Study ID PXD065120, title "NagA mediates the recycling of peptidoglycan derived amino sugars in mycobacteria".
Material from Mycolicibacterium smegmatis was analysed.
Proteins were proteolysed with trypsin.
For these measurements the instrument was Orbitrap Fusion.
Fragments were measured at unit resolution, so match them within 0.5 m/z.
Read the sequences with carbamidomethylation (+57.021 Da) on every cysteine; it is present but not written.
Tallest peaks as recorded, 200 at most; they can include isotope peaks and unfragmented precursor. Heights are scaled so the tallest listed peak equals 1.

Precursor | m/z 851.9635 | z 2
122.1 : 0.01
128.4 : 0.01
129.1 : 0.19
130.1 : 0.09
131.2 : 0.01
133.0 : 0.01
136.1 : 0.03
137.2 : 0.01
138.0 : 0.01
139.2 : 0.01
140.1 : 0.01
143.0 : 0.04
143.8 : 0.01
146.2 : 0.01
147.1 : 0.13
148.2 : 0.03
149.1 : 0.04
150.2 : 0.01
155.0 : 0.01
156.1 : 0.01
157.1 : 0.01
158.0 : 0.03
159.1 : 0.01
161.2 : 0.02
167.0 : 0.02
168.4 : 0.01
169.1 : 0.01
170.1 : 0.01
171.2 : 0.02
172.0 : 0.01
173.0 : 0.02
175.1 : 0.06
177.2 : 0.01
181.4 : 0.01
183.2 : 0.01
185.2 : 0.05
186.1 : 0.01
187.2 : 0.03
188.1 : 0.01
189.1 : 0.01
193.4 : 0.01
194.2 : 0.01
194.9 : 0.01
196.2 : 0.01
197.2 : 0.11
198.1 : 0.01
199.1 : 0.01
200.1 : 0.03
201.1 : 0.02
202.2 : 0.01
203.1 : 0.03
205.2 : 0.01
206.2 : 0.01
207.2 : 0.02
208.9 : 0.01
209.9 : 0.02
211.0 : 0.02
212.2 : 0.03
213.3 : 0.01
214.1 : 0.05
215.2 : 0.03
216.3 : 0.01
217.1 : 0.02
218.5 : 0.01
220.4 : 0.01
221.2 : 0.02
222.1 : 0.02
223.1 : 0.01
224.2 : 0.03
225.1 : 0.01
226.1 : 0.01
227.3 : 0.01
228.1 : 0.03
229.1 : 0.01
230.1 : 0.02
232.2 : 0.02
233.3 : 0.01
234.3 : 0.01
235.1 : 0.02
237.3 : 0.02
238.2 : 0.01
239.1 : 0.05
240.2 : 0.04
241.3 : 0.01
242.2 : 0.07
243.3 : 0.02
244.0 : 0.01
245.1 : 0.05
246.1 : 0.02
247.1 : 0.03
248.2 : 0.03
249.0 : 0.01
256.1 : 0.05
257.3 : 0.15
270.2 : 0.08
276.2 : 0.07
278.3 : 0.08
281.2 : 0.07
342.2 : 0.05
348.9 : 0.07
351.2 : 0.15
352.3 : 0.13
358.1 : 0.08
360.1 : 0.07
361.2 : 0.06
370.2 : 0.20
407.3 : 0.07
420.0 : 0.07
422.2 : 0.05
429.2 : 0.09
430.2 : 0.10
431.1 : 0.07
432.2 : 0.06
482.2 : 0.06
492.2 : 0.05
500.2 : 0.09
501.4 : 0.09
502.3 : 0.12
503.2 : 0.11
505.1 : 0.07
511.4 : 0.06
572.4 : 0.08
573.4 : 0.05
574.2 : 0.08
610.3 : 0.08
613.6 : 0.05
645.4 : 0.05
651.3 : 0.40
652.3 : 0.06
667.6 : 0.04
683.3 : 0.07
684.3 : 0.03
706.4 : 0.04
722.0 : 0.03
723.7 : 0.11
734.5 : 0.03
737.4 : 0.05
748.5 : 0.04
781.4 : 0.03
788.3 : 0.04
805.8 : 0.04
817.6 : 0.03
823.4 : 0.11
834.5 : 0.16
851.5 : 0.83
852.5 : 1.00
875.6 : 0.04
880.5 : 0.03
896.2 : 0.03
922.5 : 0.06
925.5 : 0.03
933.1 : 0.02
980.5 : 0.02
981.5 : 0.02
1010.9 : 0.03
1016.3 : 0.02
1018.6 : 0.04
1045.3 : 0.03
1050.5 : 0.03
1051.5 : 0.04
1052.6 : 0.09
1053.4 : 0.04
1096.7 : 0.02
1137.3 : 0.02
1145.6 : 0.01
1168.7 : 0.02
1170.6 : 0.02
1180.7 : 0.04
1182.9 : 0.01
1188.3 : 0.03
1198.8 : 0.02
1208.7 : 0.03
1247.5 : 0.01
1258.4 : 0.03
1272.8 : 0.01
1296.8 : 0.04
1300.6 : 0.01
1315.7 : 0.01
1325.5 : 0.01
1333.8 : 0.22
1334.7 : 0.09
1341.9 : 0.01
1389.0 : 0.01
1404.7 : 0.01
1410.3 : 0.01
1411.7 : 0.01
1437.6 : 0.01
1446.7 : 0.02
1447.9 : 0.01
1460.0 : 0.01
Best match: KKLPSVQVGDPFMEK
Reliability: 0.99
PTMs: none; Formula: C77H127N19O22S; Theoretical neutral mass: 1701.9124 Da; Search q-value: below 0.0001; Protein's organism: Mycolicibacterium smegmatis; Order not fixed by the main ion series: P4-V6, G9-D10, P11-F12
Annotated peaks: 147.1 y1, 276.2 y2, 407.3 y3, 651.3 y5, 823.4 y7, 922.5 y8, 1050.5 y9, 1333.8 y12, 1446.7 y13, 257.3 b2, 370.2 b3, 781.4 b7, 880.5 b8, 1052.6 b10, 1296.8 b12, 129.1 y1-18, 1315.7 y12-18, 239.1 b2-18, 342.2 a3, 652.3 y5 M+1, 1053.4 b10 M+1, 1334.7 y12 M+1